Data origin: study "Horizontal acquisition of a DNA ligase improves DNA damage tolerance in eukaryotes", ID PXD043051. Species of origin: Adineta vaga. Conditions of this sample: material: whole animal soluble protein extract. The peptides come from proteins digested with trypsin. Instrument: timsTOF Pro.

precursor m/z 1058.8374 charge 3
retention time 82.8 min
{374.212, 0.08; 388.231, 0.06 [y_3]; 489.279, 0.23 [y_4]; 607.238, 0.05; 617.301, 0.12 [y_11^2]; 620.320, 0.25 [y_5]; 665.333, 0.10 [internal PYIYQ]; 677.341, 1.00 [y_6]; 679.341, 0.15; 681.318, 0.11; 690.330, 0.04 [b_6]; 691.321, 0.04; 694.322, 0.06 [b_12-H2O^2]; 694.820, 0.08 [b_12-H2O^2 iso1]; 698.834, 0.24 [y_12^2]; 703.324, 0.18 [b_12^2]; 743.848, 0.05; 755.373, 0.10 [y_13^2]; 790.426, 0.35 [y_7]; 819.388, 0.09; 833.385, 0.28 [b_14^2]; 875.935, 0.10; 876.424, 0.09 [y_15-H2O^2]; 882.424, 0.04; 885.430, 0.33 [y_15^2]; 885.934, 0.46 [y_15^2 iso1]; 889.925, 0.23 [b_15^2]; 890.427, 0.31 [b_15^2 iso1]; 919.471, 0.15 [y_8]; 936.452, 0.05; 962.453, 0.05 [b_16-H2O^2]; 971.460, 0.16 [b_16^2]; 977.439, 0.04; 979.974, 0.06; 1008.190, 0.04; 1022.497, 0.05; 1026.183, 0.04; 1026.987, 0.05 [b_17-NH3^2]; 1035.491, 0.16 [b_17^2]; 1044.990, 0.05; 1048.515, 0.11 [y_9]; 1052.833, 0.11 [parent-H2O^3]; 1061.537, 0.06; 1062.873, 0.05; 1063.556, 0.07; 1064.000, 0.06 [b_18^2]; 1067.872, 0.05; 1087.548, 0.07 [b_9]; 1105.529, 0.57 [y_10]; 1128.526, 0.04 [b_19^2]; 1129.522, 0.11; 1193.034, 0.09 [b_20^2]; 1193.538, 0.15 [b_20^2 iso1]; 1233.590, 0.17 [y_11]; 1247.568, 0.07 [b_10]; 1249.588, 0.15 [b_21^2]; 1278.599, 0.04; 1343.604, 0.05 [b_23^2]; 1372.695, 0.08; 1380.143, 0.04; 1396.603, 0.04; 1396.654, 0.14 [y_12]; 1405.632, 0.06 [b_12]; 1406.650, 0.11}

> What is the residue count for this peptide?
It has 27 residues.

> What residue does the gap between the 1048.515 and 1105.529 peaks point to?
Gap 57.014: glycine (G), residue mass 57.021.

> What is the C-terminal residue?
The residue is arginine (R).

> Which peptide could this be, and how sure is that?
- MLATC(+57.02)LHFLC(+57.02)GTPYIYQGEEIGMTNVR (near certain)